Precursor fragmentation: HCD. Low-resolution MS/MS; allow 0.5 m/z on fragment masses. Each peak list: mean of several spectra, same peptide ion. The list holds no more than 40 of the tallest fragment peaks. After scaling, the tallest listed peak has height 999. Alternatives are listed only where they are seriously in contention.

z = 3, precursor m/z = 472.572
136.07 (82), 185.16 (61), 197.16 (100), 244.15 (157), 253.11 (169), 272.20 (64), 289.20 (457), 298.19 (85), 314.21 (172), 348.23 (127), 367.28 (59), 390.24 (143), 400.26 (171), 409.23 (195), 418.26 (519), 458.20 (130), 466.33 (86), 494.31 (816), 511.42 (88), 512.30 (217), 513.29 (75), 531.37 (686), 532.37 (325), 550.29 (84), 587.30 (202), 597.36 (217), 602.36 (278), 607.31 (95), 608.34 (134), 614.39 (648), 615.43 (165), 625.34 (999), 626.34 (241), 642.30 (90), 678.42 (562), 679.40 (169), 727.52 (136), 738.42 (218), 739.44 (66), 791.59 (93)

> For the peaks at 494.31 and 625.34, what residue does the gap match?
For a gap of 131.03, the match is methionine (M), with residue mass 131.04.

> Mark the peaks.
272.20 (y3-NH3), 289.20 (y3), 348.23 (b3-H2O), 400.26 (y4-H2O), 418.26 (y4), 466.33 (a4), 494.31 (b4), 531.37 (y5), 532.37 (y5 M+1), 597.36 (a5), 607.31 (b5-H2O), 608.34 (b5-NH3), 625.34 (b5), 626.34 (b5 M+1), 678.42 (y6), 679.40 (y6 M+1), 738.42 (b6), 739.44 (b6 M+1), 791.59 (y7)

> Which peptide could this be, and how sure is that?
IHDQMIM(+15.99)LEAAK (very high, 99%)